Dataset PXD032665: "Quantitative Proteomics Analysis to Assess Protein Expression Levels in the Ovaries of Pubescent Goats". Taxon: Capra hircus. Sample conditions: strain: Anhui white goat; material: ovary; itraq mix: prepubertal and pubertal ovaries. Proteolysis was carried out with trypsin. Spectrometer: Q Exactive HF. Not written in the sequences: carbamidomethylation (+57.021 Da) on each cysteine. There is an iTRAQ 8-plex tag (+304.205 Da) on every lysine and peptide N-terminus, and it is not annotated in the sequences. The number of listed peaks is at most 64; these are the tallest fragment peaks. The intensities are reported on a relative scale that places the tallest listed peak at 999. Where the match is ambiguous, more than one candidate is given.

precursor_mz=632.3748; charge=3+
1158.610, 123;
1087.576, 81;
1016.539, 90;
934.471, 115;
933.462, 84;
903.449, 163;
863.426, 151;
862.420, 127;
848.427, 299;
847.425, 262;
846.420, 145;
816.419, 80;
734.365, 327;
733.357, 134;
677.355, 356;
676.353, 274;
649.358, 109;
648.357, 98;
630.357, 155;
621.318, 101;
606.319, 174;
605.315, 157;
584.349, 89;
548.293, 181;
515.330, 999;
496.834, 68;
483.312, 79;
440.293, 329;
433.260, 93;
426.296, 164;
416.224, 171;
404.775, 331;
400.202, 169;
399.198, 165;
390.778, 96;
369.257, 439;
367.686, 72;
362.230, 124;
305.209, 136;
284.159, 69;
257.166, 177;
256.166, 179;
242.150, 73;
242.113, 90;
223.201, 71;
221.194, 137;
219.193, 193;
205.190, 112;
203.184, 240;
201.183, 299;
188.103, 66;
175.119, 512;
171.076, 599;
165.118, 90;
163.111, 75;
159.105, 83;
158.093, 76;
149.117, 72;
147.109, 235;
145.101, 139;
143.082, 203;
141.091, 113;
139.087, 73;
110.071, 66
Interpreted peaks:
| m/z | ion |
|---|---|
| 175.119 | y1 |
| 515.330 | y5 |
| 630.357 | y6 |
| 816.419 | y8 |
| 903.449 | y9 |
| 1016.539 | y10 |
| 1087.576 | y11 |
| 1158.610 | y12 |
| 369.257 | b1++ |
| 404.775 | b2++ |
| 440.293 | b3++ |
| 496.834 | b4++ |
| 158.093 | y1-NH3 |
| 257.166 | y2-NH3 |
| 400.202 | y8-NH3++ |
| 242.150 | internal AGL |
| 256.166 | internal AAI |
| 305.209 | whole tag |
Proposed peptide: KAAISGEN(+0.98)AGLVR
Match confidence: confident, 99%
Modifications: deamidation on N8
Molecular formula: C68[13C]14H143N23[15N]2O25
Calculated monoisotopic mass: 1894.1097 Da
Share of listed intensity explained: 37%
Backbone bonds with an ion: 8 of 12
Precursor neutral mass: 1894.103 Da